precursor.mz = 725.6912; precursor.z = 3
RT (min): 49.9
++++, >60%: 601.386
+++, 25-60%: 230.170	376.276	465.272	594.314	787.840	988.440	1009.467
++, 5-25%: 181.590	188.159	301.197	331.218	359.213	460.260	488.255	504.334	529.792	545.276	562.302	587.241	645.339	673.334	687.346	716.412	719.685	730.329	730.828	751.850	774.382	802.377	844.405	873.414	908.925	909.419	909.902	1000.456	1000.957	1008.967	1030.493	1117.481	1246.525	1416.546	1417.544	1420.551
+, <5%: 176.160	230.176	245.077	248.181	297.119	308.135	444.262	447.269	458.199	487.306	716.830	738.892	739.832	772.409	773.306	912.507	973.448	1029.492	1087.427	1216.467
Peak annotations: 376.276 [y1 +K[TMT6plex]]; 504.334 [y2 +Q]; 601.386 [y3 +P]; 301.197 [y3^2]; 716.412 [y4 +D]; 465.272 [y6^2 +GR]; 529.792 [y7^2 +E]; 594.314 [y8^2 +E]; 687.346 [y10^2 +AD]; 844.405 [y13^2 +GQE]; 908.925 [y14^2 +E]; 359.213 [b1 +[TMT6plex]-E]; 488.255 [b2 +E]; 545.276 [b3 +G]; 673.334 [b4 +Q]; 802.377 [b5 +E]; 873.414 [b6 +A]; 988.440 [b7 +D]; 1117.481 [b8 +E]; 1246.525 [b9 +E]; 730.329 [b11^2 +GR]; 787.840 [b12^2 +D]; 487.306 [y2-17]; 912.507 [y6-17]; 331.218 [a1]; 460.260 [a2]; 645.339 [a4]; 774.382 [a5]; 719.685 [parent-18^3]; 245.077 [DE internal]; 458.199 [EGRD internal]; 230.170 [whole tag]; 730.828 [b11^2 M+1]; 909.419 [y14^2 M+1]
Putative peptide: [TMT6plex]-EEGQEADEEGRDPQK[TMT6plex]
Conf.: 0.99
Could also be: none found
Mods: a TMT 6/10/11-plex tag on the N-terminus and a TMT 6/10/11-plex tag on K15 | Chemical formula: C83[13C]8H145N23[15N]2O36 | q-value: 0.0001 | Observed mass: 2174.052 Da

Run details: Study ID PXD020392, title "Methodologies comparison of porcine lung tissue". The sample was prepared from Sus scrofa domesticus. The sample: material: lung tissue; tmt mix: control and hydrogen sulfide inhalation lung samples; fraction: fraction 4. Proteins were cut into peptides with trypsin. The mass spectrometer used was Orbitrap Fusion Lumos, with HCD as the fragmentation method.